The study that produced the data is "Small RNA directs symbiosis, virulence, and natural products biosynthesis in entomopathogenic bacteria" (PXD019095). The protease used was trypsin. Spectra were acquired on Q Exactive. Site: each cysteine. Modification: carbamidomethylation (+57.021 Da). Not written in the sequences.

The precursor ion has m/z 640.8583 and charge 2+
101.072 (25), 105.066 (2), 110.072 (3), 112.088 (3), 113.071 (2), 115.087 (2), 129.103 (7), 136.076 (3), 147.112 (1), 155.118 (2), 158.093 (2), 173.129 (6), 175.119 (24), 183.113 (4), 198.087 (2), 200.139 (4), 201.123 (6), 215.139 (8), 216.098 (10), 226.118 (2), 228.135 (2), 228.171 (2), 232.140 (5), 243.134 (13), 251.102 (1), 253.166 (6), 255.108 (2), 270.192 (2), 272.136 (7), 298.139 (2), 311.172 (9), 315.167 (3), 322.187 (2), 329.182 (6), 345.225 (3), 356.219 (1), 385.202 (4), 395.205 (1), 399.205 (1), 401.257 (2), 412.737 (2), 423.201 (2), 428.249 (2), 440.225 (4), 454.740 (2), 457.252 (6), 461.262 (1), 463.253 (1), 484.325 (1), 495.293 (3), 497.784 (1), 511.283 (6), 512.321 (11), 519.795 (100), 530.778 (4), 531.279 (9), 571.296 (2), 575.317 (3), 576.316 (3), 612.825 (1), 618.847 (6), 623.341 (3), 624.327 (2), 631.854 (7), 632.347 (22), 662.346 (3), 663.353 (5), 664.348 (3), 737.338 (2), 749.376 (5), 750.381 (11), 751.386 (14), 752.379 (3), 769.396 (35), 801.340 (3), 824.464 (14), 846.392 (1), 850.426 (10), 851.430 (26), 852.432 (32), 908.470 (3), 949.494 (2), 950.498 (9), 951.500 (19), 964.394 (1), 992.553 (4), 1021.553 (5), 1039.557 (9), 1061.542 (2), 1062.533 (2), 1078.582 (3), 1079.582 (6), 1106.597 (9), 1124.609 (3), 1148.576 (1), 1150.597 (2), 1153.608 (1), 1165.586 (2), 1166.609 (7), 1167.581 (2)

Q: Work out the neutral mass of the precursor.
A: From (m/z − 1.00728) × 2 we get 1279.702 Da.

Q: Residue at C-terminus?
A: That is arginine (R).

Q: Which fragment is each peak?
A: 175.119 [y1 +R]; 457.252 [y4 +PAN]; 571.296 [y5 +N]; 769.396 [y7 +PT]; 385.202 [y7++]; 463.253 [y8++ +R]; 519.795 [y9++ +L]; 243.134 [b2 +LE]; 356.219 [b3 +L]; 512.321 [b4 +R]; 824.464 [b7 +PTN]; 412.737 [b7++]; 461.262 [b8++ +P]; 992.553 [b9 +A]; 1106.597 [b10 +N]; 158.093 [y1-NH3]; 272.136 [y2-NH3]; 440.225 [y4-NH3]; 751.386 [y7-H2O]; 908.470 [y8-NH3]; 454.740 [y8-NH3++]; 1021.553 [y9-NH3]; 511.283 [y9-NH3++]; 1150.597 [y10-NH3]; 495.293 [b4-NH3]; 215.139 [a2]; 484.325 [a4]; 631.854 [prec-H2O++]; 632.347 [prec-NH3++]; 198.087 [TN-H2O internal]; 216.098 [TN internal]; 270.192 [LR internal]; 112.088 [immonium R-NH3]; 752.379 [y7-H2O isotope]

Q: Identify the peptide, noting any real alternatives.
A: LELRPTNPANR (prob. 99%)
Apparently also in the isolation window: ISQVTSSTEIGR/2 at m/z 639.34, with 201.123 [b2]; 232.140 [y2]; 329.182 [b3]; 345.225 [y3]; 428.249 [b4]; 575.317 [y5]; 662.346 [y6]; 749.376 [y7]; 850.426 [y8]; 949.494 [y9]